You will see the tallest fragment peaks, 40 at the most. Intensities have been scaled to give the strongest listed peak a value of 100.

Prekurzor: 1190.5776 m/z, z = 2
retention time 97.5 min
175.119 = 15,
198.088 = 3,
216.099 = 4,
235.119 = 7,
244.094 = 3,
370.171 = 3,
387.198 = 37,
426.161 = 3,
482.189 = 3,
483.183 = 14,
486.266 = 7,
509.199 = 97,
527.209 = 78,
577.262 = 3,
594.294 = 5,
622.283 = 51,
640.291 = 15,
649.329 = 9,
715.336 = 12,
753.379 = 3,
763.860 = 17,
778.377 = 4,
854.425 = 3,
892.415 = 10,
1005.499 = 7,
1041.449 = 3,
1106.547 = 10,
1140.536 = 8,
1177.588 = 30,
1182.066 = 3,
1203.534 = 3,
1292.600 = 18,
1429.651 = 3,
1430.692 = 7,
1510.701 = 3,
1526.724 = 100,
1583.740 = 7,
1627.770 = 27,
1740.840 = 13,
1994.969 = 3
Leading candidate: [-17.0265]-QAENTLLTPHDATLNEYVPDR
Probability: 0.99
Modifications: cyclisation to pyroglutamate on the N-terminus
Precursor mass error: +2.7 ppm
Explained intensity: 91%
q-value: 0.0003
Protein match: C3/C5 convertase (si:ch1073-280e3.1, A0A1S3NRD5)
Protein positions: 700-720
Order not shown by the fragments: Q1-N4, P19-D20
Assignments: y1 at 175.12, int NT-H2O at 198.09, int NT at 216.10, int PH at 235.12, int EN at 244.09, y3-NH3 at 370.17, y3 at 387.20, b4 at 426.16, y4 at 486.27, b5-H2O at 509.20, b5 at 527.21, b6-H2O at 622.28, b6 at 640.29, y5 at 649.33, y12++ at 715.34, b7 at 753.38, y13++ at 763.86, y6 at 778.38, b8 at 854.43, y7 at 892.42, y8 at 1005.50, y9 at 1106.55, y10 at 1177.59, precursor-NH3++ at 1182.07, y11 at 1292.60, y13 at 1526.72, y14 at 1627.77, y15 at 1740.84

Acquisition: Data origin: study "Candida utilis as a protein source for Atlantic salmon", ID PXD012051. Sample organism: Salmo salar. The protease here was trypsin. The peptides were measured on Q Exactive.